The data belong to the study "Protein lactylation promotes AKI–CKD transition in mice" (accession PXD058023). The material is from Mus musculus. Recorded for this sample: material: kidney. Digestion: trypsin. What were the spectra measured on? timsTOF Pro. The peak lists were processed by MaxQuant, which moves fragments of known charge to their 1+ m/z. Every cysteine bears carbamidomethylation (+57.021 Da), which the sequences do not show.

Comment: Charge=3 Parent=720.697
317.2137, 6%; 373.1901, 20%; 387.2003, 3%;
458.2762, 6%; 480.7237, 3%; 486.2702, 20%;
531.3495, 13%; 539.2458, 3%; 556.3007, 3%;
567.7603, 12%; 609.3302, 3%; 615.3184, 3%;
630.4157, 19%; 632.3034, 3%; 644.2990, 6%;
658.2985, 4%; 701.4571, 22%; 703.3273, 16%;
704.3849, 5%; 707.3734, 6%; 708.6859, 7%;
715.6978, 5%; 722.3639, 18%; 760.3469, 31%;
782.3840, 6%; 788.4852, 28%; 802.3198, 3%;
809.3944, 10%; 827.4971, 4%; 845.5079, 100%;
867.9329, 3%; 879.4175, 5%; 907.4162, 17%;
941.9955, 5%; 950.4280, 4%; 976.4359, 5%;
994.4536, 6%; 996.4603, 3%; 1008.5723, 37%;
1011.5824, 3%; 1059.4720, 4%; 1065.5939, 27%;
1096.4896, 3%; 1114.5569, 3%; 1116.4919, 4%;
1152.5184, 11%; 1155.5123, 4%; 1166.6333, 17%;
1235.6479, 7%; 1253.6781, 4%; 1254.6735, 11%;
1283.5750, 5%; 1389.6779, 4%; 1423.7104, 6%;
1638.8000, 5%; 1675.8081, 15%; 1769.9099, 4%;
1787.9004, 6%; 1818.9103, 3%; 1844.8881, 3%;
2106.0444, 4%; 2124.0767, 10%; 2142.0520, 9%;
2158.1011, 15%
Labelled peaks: 317.2137 = y3, 373.1901 = b3, 458.2762 = a4, 486.2702 = b4, 531.3495 = y4, 630.4157 = y5, 701.4571 = y6, 703.3273 = b6, 760.3469 = b7, 788.4852 = y7, 809.3944 = y15²⁺, 827.4971 = y8-H2O, 845.5079 = y8, 879.4175 = a8, 907.4162 = b8, 941.9955 = y18-H2O²⁺, 976.4359 = b9-H2O, 994.4536 = b9, 1008.5723 = y9, 1065.5939 = y10, 1152.5184 = b11, 1166.6333 = y11, 1235.6479 = y12-H2O, 1253.6781 = y12, 1787.9004 = y17
Match: VCLIGCGFSTGYGSAVK[hydroxyisobutyryl]VAK (90%)
Matched intensity: 67%
Protein's organism: Mus musculus
Observed mass: 2159.069 Da
Residues the ladder does not order: V1-L3, V18-K20